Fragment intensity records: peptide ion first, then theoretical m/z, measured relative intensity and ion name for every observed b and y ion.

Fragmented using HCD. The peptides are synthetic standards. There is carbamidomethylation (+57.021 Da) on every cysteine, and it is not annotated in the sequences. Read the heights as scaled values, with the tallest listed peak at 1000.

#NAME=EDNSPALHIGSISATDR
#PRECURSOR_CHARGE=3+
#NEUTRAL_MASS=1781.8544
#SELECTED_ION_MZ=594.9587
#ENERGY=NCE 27
{175.12, 37} [y1]
{245.08, 191} [b2]
{275.14, 22} [y5²⁺]
{331.68, 18} [y6²⁺]
{359.12, 32} [b3]
{391.19, 57} [y3]
{446.15, 32} [b4]
{460.25, 11} [y9²⁺]
{462.23, 92} [y4]
{528.78, 122} [y10²⁺]
{549.26, 304} [y5]
{585.32, 93} [y11²⁺]
{620.84, 100} [y12²⁺]
{662.35, 46} [y6]
{669.36, 1000} [y13²⁺]
{712.88, 207} [y14²⁺]
{749.38, 49} [y7]
{769.90, 181} [y15²⁺]
{806.40, 209} [y8]
{827.41, 58} [y16²⁺]
{919.48, 96} [y9]
{1056.54, 48} [y10]

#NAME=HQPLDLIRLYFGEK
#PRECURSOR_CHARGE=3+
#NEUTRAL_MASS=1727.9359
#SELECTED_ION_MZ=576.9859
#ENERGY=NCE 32
{147.11, 134} [y1]
{266.12, 459} [b2]
{276.16, 27} [y2]
{333.18, 76} [y3]
{456.75, 7} [y7²⁺]
{480.25, 65} [y4]
{487.28, 14} [b8²⁺]
{513.29, 13} [y8²⁺]
{543.82, 15} [b9²⁺]
{569.83, 154} [y9²⁺]
{591.29, 32} [b5]
{625.36, 29} [b10²⁺]
{627.35, 40} [y10²⁺]
{643.31, 25} [y5]
{683.89, 48} [y11²⁺]
{698.89, 14} [b11²⁺]
{704.37, 18} [b6]
{727.40, 25} [b12²⁺]
{732.42, 1000} [y12²⁺]
{756.39, 22} [y6]
{791.92, 24} [b13²⁺]
{796.45, 54} [y13²⁺]
{912.49, 26} [y7]
{1025.58, 29} [y8]
{1138.66, 24} [y9]
{1253.69, 52} [y10]
{1366.77, 30} [y11]

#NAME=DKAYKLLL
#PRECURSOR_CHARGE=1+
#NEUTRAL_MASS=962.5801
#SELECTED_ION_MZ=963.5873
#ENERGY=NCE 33
{244.13, 416} [b2]
{245.19, 72} [y2]
{315.17, 661} [b3]
{358.27, 30} [y3]
{478.23, 761} [b4]
{486.36, 538} [y4]
{606.32, 536} [b5]
{649.43, 157} [y5]
{719.41, 1000} [b6]
{720.47, 59} [y6]
{832.49, 819} [b7]
{848.56, 44} [y7]

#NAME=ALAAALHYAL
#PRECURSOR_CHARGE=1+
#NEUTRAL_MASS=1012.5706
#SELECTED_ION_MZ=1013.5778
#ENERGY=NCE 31
{256.17, 151} [b3]
{327.20, 306} [b4]
{398.24, 919} [b5]
{503.26, 669} [y4]
{511.32, 461} [b6]
{616.35, 128} [y5]
{648.38, 1000} [b7]
{811.45, 964} [b8]

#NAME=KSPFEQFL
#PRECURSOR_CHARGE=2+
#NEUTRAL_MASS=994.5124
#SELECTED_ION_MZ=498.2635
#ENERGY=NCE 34
{132.10, 1000} [y1]
{216.13, 147} [b2]
{230.63, 5} [b4²⁺]
{279.17, 678} [y2]
{295.15, 131} [b5²⁺]
{313.19, 43} [b3]
{359.18, 73} [b6²⁺]
{407.23, 31} [y3]
{432.72, 12} [b7²⁺]
{460.26, 199} [b4]
{589.30, 292} [b5]
{717.36, 568} [b6]
{780.39, 40} [y6]
{864.43, 173} [b7]

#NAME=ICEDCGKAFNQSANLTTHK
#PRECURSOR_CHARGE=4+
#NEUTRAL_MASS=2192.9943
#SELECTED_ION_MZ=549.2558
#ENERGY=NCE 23
{147.11, 31} [y1]
{243.64, 14} [y4²⁺]
{274.12, 226} [b2]
{284.17, 22} [y2]
{300.18, 25} [y5²⁺]
{357.20, 97} [y6²⁺]
{385.22, 34} [y3]
{392.72, 61} [y7²⁺]
{403.16, 24} [b3]
{432.17, 7} [b7²⁺]
{436.24, 46} [y8²⁺]
{444.56, 6} [y12³⁺]
{467.69, 14} [b8²⁺]
{486.27, 197} [y4]
{500.26, 22} [y9²⁺]
{506.27, 10} [y14³⁺]
{518.19, 53} [b4]
{557.29, 27} [y10²⁺]
{559.61, 142} [y15³⁺]
{597.95, 73} [y16³⁺]
{599.35, 110} [y5]
{630.82, 14} [y11²⁺]
{640.97, 651} [y17³⁺]
{662.28, 101} [b11²⁺]
{666.34, 36} [y12²⁺]
{683.30, 51} [b18³⁺]
{694.31, 1000} [y18³⁺]
{705.79, 49} [b12²⁺]
{713.39, 280} [y6]
{741.31, 21} [b13²⁺]
{784.43, 121} [y7]
{798.33, 52} [b14²⁺]
{838.91, 11} [y15²⁺]
{871.46, 58} [y8]
{896.43, 14} [y16²⁺]

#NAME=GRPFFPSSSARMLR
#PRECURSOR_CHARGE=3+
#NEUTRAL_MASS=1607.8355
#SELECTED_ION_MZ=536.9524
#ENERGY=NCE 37
{175.12, 711} [y1]
{214.13, 394} [b2]
{288.20, 46} [y2]
{303.16, 53} [b5²⁺]
{323.69, 33} [y5²⁺]
{351.69, 57} [b6²⁺]
{419.24, 85} [y3]
{454.24, 57} [y8²⁺]
{458.25, 292} [b4]
{502.77, 474} [y9²⁺]
{576.30, 485} [y10²⁺]
{595.81, 118} [b11²⁺]
{605.32, 460} [b5]
{649.84, 328} [y11²⁺]
{698.36, 1000} [y12²⁺]
{702.37, 46} [b6]
{717.87, 96} [b13²⁺]
{789.40, 39} [b7]
{1004.53, 95} [y9]

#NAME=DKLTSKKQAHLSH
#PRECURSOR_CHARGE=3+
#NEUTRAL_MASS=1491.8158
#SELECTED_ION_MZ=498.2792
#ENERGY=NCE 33
{156.08, 1000} [y1]
{243.11, 218} [y2]
{244.13, 125} [b2]
{247.13, 17} [y4²⁺]
{356.19, 61} [y3]
{357.21, 82} [b3]
{401.25, 13} [b7²⁺]
{410.72, 27} [y7²⁺]
{458.26, 20} [b4]
{474.77, 41} [y8²⁺]
{493.25, 60} [y4]
{518.29, 106} [y9²⁺]
{564.29, 68} [y5]
{568.81, 328} [y10²⁺]
{569.32, 184} [b10²⁺]
{625.35, 338} [y11²⁺]
{625.86, 259} [b11²⁺]
{669.38, 79} [b12²⁺]
{689.40, 17} [y12²⁺]
{692.35, 35} [y6]
{820.44, 44} [y7]

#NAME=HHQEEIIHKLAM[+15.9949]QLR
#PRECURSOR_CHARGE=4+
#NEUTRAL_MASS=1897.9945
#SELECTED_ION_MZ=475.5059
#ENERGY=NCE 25
{175.12, 31} [y1]
{202.10, 47} [b3²⁺]
{266.62, 190} [b4²⁺]
{275.13, 195} [b2]
{288.20, 39} [y2]
{331.14, 549} [b5²⁺]
{338.20, 82} [y8³⁺]
{375.89, 246} [y9³⁺]
{387.68, 135} [b6²⁺]
{403.18, 23} [b3]
{413.58, 229} [y10³⁺]
{416.26, 41} [y3]
{422.56, 37} [b10³⁺]
{438.26, 141} [y7²⁺]
{444.22, 95} [b7²⁺]
{446.24, 48} [b11³⁺]
{506.79, 1000} [y8²⁺]
{532.23, 108} [b4]
{542.30, 34} [y13³⁺]
{563.33, 953} [y9²⁺]
{576.80, 41} [b9²⁺]
{587.99, 434} [y14³⁺]
{619.87, 359} [y10²⁺]
{634.33, 120} [y5]
{661.27, 500} [b5]
{684.40, 241} [y11²⁺]
{747.42, 143} [y6]
{774.35, 385} [b6]
{875.51, 118} [y7]

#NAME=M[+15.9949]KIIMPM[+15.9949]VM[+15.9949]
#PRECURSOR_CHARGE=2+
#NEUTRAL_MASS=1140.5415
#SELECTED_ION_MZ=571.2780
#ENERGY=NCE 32
{166.05, 1000} [y1]
{265.12, 417} [y2]
{276.14, 181} [b2]
{317.18, 12} [b5²⁺]
{365.70, 96} [b6²⁺]
{389.22, 230} [b3]
{412.16, 53} [y3]
{439.22, 54} [b7²⁺]
{488.76, 13} [b8²⁺]
{502.31, 153} [b4]
{509.21, 615} [y4]
{633.35, 402} [b5]
{640.25, 126} [y5]
{730.40, 22} [b6]
{877.43, 146} [b7]
{976.50, 165} [b8]